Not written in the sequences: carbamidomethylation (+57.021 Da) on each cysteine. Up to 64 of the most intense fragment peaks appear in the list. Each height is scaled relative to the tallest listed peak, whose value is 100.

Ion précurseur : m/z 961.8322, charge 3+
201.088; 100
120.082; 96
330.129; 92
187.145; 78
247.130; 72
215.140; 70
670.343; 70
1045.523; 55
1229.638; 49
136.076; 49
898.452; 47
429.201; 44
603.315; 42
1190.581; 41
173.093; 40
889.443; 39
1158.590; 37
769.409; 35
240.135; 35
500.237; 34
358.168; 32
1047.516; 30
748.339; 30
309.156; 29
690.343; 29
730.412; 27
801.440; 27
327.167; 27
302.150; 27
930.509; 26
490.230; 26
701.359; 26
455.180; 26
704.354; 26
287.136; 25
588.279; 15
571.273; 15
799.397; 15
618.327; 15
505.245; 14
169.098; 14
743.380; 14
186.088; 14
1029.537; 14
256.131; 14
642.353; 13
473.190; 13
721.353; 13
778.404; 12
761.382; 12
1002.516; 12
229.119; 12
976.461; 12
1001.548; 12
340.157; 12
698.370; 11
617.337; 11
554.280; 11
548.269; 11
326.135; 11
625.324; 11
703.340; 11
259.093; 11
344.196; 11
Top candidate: AEEVAGLVEFLALSPAASYITGQAFTID
Certainty: 0.90
Modified residues: none | Elemental formula: C132H203N29O43 | Monoisotopic mass: 2882.4590 Da | Bond coverage: 11 of 27 | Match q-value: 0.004 | Neutral mass: 2882.475 Da | Cleavage: one end was not made by the enzyme | Stretches of unproven order: A1-E2, G6-L7, L13-T26, I27-D28
Fragment matches: imm. F (120.082) | imm. Y (136.076) | internal-PA (169.098) | a2 (173.093) | internal-GQ (186.088) | internal-IT-28 (187.145) | b2 (201.088) | internal-IT (215.140) | y2-18 (229.119) | internal-PAA (240.135) | y2 (247.130) | internal-SPA (256.131) | internal-EE (259.093) | internal-TGQ (287.136) | internal-SPAA (327.167) | b3 (330.129) | b4 (429.201) | internal-PAASY (490.230) | b5 (500.237) | y5-18 (548.269) | internal-PAASYI (603.315) | b7 (670.343) | b8 (769.409) | b9 (898.452) | b10 (1045.523) | b11 (1158.590) | b12 (1229.638)

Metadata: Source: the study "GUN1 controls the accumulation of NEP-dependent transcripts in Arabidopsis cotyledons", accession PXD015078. The biological material was derived from Arabidopsis thaliana. The sample: strain: Col-0; genotype: wild type; material: seedlings (cotyledons); treatment: none (no lincomycin); time: 6 days after sowing; extract: soluble protein fraction. The protease used was trypsin. Instrument | Q Exactive.